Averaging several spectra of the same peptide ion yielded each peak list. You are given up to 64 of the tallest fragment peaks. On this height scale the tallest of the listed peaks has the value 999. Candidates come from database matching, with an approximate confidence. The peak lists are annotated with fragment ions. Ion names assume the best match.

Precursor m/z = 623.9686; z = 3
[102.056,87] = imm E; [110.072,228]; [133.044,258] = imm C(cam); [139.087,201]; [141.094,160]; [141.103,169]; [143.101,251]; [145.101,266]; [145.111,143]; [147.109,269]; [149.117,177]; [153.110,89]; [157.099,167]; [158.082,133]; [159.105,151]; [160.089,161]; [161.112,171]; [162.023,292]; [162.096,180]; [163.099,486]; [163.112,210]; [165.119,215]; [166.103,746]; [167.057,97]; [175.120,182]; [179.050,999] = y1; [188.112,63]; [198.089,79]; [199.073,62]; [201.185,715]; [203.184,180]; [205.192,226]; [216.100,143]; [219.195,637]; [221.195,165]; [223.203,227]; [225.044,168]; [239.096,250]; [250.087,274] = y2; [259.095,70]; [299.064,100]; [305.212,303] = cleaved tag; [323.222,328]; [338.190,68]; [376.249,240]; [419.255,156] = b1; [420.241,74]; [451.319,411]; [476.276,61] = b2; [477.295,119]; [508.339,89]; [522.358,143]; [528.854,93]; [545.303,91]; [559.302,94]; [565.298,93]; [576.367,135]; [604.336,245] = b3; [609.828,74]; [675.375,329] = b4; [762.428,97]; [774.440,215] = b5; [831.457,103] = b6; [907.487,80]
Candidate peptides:
1) [iTRAQ8plex]-NGQAVGTNTIGSSEAC[Carbamidomethyl]: confident, 99%
Mods: an iTRAQ 8-plex tag on the N-terminus and carbamidomethylation on C16
Formula: C67[13C]7H124N23[15N]O30S
Intensity explained: 22%
Residues whose order the peaks leave open: T7-E14

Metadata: The sample analysed here came from Escherichia coli. Fragmentation = HCD.